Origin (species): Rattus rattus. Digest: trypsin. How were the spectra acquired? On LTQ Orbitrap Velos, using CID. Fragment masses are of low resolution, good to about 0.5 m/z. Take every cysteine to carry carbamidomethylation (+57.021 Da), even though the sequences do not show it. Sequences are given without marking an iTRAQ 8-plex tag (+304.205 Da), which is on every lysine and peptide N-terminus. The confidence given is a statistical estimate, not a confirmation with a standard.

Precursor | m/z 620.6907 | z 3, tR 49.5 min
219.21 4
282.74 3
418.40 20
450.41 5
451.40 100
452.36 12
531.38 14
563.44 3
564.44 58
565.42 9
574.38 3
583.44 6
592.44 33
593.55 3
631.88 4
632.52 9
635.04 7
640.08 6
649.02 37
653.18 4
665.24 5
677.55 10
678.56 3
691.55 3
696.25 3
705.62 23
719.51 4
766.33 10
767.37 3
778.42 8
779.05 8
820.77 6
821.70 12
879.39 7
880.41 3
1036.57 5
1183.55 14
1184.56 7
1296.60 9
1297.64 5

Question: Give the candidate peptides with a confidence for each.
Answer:
1. ILTSSDDM(ox)LIK - 99%

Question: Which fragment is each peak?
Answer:
ion	m/z
y1	451.40
y2	564.44
b9^2	649.02
b8^2	592.44
b10^2	705.62
b1	418.40
b2	531.38
b8	1183.55
y1 iso1	452.36
y3	677.55
y2 iso1	565.42
b9	1296.60
b3	632.52
b8 iso1	1184.56
b9-H2O^2	640.08
b8-H2O^2	583.44
b9 iso1	1297.64
b7	1036.57
b4	719.51
a4	691.55
y3 iso1	678.56
y2^2	282.74